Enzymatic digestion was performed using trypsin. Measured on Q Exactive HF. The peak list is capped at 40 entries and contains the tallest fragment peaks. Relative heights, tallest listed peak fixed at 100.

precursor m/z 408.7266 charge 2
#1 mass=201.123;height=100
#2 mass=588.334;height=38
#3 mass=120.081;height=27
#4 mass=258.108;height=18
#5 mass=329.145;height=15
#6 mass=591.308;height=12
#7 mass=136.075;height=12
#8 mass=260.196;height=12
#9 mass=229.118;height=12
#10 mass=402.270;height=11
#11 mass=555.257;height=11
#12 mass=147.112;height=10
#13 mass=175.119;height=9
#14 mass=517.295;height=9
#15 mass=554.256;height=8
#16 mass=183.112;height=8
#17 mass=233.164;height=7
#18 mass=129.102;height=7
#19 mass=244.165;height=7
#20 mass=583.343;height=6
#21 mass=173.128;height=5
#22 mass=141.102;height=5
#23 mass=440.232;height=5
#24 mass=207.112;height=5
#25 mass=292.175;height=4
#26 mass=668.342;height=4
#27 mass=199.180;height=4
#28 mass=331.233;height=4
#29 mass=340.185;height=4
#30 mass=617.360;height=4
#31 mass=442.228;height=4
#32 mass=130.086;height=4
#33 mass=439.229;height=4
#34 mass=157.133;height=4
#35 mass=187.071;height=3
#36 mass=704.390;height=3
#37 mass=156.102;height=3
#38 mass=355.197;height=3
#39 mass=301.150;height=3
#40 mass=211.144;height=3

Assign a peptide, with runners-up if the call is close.
DLADAALK (99%)

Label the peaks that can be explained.
129.102 y1-H2O | 130.086 y1-NH3 | 147.112 y1 | 187.071 internal-AD | 201.123 a2 | 229.118 b2 | 258.108 internal-ADA | 260.196 y2 | 329.145 internal-ADAA | 331.233 y3 | 402.270 y4 | 517.295 y5 | 588.334 y6

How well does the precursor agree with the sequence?
Theory gives m/z 408.7267; the error is then -0.3 ppm.

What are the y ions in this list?
y1, y2, y3, y4, y5 and y6.

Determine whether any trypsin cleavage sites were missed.
Zero missed sites.

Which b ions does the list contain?
b2.